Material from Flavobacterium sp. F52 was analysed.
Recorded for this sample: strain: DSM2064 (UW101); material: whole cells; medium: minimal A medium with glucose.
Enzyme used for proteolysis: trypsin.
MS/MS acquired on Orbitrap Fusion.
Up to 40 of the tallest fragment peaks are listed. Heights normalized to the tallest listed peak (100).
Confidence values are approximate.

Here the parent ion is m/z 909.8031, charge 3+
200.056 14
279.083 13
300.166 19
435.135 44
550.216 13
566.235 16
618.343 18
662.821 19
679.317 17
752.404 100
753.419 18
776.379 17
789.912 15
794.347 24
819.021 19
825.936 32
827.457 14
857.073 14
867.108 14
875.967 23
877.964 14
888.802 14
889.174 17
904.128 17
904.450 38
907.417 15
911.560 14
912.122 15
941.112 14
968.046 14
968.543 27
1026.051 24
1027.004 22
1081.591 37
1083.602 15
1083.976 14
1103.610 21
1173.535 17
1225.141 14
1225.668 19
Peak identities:
y12++: 618.34
y15++: 752.40
y16++: 825.94
y21++: 1081.59
b2: 279.08
b5: 566.24
b6: 679.32
b7: 794.35
b8: 907.42
b4-H2O: 435.14
parent-NH3+++: 904.13
Top candidate: M(ox)MSSLLDLAVFPGNQGGPLMHIIAAK (prob. 0.50); alternatively MM(ox)SSLLDLAVFPGNQGGPLMHIIAAK (prob. 0.40)
The peaks do not settle the modification site.